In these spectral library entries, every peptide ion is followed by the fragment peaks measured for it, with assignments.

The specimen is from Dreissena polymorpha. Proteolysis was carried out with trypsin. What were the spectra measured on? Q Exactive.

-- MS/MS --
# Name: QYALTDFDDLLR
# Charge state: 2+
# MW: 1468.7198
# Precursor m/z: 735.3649
m/z|I(rel)|ion
102.055|1471|
110.072|3157|
120.081|6792|imm. F
127.087|2522|
129.102|6240|
130.065|1055|
136.076|10000|imm. Y
143.118|2468|
147.112|1161|
158.093|1116|y1-NH3+
159.092|1260|
171.113|1675|
173.128|1414|
175.119|7466|y1+
183.112|602|
185.165|1832|
186.087|1547|
186.123|1426|
187.072|1146|
187.107|974|
187.144|630|internal LT-CO
197.128|1107|internal LT-H2O
201.123|7251|
207.113|642|internal YA-CO
214.118|1984|
215.139|1251|internal LT
229.118|2925|
235.109|1316|internal YA
246.124|2981|
247.106|2423|
264.134|1974|a2+
274.119|1968|b2-H2O+
285.155|1287|
286.141|876|
292.129|1466|b2+
313.187|1630|
343.206|1105|
345.155|1707|b3-H2O+
346.140|1139|b3-NH3+
361.185|1310|
363.166|1912|b3+
392.180|1300|
401.286|2240|y3+
458.238|606|b4-H2O+
516.319|1920|y4+
531.291|2223|
618.319|4197|
630.283|607|
676.333|1254|
712.867|625|
726.357|1498|p-H2O++
726.869|1403|
765.390|3562|
778.413|2937|y6+
818.410|967|
848.423|1554|
889.456|1055|
893.435|3389|y7+
896.479|1693|
994.485|7002|y8+
1026.512|1376|
1107.567|2837|y9+
1178.605|4790|y10+
1251.617|1755|
Confidence: high

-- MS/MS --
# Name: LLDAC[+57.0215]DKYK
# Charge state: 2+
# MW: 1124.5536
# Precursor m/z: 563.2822
m/z|I(rel)|ion
84.045|496|
84.081|1555|imm. K-NH3
86.097|10000|imm. L/I
110.072|944|
120.081|202|
127.087|203|
129.102|2576|y1-H2O+
130.086|559|y1-NH3+
133.043|481|imm. C(cam)
136.075|695|imm. Y
141.102|241|
147.113|1133|y1+
157.133|529|
159.076|178|internal DA-CO
169.097|484|
173.092|410|
173.129|229|
175.119|952|
180.101|266|
185.129|434|
186.123|1544|
187.071|248|internal DA
189.087|164|
199.180|4846|a2+
201.123|202|internal LD-CO
213.397|719|
214.119|194|
217.082|517|
226.118|179|
227.175|985|b2+
229.118|223|internal LD
230.078|200|
244.129|425|internal DK
262.139|176|
272.171|186|
276.064|533|internal C[+57.0215]D
300.155|219|internal LDA
310.176|201|y2+
342.204|263|b3+
347.102|539|internal DAC[+57.0215]
392.689|163|y6++
404.158|558|internal C[+57.0215]DK
438.270|634|y3+
450.201|244|y7++
462.129|458|internal DAC[+57.0215]D
506.740|193|y8++
553.294|457|y4+
611.325|975|
612.330|1049|
638.263|179|
696.350|251|
711.398|192|
713.325|718|y5+
753.283|724|
784.369|1276|y6+
825.433|262|
866.442|188|
882.364|169|y7-NH3+
899.203|168|
899.392|3406|y7+
940.463|694|
1011.497|434|
1012.476|988|y8+
1013.467|177|
Confidence: high

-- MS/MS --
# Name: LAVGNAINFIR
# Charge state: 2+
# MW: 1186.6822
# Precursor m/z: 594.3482
m/z|I(rel)|ion
84.045|362|
84.081|3022|
86.097|10000|imm. L/I
87.056|618|imm. N
101.071|351|
102.056|368|
104.053|660|
110.072|2595|
112.087|260|imm. R-NH3
120.081|3833|imm. F
127.087|286|
129.102|3452|
130.086|885|
136.076|2666|
143.118|1277|internal AV-CO
147.113|1180|
157.133|3247|a2+
158.093|673|y1-NH3+
171.113|364|internal AV
173.129|2198|
175.119|2910|y1+
183.113|310|
183.149|1707|
185.128|4426|b2+
185.165|893|
187.143|540|
199.180|310|
201.124|1367|
211.145|1439|
214.229|845|
215.139|784|
226.117|354|
239.094|767|
239.176|324|
242.150|261|
243.108|261|internal GNA
271.140|605|internal VGN
271.176|282|y2-NH3+
285.009|866|
288.204|288|y2+
299.061|647|
311.169|292|
342.176|336|internal AVGN
355.070|1488|
356.070|2195|
357.068|313|
410.241|301|
438.232|597|b5-NH3+
532.286|363|y4-NH3+
549.318|1843|y4+
589.306|292|
613.820|260|
651.312|699|
662.398|2335|y5+
672.406|362|
733.438|1588|y6+
764.396|647|
847.472|1599|y7+
887.470|764|y8-NH3+
888.460|258|
904.500|8096|y8+
975.528|265|
1003.567|3164|y9+
1074.599|708|y10+
Confidence: high

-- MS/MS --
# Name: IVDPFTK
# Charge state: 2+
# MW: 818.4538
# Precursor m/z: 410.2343
m/z|I(rel)|ion
69.071|424|
70.066|602|imm. P
72.081|1326|imm. V
84.081|595|imm. K-NH3
86.097|10000|imm. L/I
120.081|3865|imm. F
120.091|134|
129.102|581|y1-H2O+
130.086|266|y1-NH3+
147.113|611|y1+
185.165|3074|a2+
204.135|762|
213.087|137|internal DP
213.159|692|b2+
217.134|331|internal PF-CO
230.150|424|y2-H2O+
233.165|1353|
244.128|589|
245.128|546|internal PF
248.160|1622|y2+
261.160|233|
317.217|765|
329.222|113|
342.144|145|
346.175|492|internal PFT
357.213|121|
360.156|363|internal DPF
395.230|439|y3+
461.204|132|internal DPFT
474.271|457|y4-H2O+
492.281|3931|y4+
560.340|870|
589.294|120|y5-H2O+
607.310|662|y5+
673.422|121|
706.383|460|y6+
Confidence: high